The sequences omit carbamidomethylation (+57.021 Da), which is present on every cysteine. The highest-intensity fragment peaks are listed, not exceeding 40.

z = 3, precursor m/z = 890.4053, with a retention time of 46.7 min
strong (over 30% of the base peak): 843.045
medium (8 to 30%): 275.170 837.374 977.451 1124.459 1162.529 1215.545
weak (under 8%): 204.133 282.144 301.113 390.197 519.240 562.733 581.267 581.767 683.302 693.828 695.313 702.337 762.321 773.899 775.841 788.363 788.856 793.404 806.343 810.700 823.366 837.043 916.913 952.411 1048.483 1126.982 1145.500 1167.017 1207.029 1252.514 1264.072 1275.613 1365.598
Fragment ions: y2 +GK = 204.133, y3 +A = 275.170, y4 +D = 390.197, y5 +E = 519.240, y7 +NE = 762.321, y9 +SK = 977.451, y10 +A = 1048.483, y11 +N = 1162.529, y11++ = 581.767, y12 +I = 1275.613, y13++ +Q = 702.337, y15++ +GD = 788.363, y18++ +GAE = 916.913, y23++ = 1167.017, y24++ +P = 1215.545, y25++ +P = 1264.072, y25+++ = 843.045, b9 = 837.374, y11-NH3 = 1145.500, y13-NH3++ = 693.828, y24-NH3++ = 1207.029, internal-PPS = 282.144, internal-GDQ = 301.113, internal-PPSGNQ = 581.267
Best match: AAPPSGNQNGAEGDQINASKNEEDAGK
Confidence: firm, 99%
Mods: none | Formula: C106H169N35O46 | Precursor error: -0.8 ppm | Protein match: Heterogeneous nuclear ribonucleoprotein A/B (HNRNPAB, Q99729) | Position in protein: 44-70 | Residues whose order the peaks leave open: S5-N9, G10-E12, G13-D14, S19-K20, N21-E22, G26-K27

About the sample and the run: Sample species: Homo sapiens. Tandem mass spectra were obtained by HCD.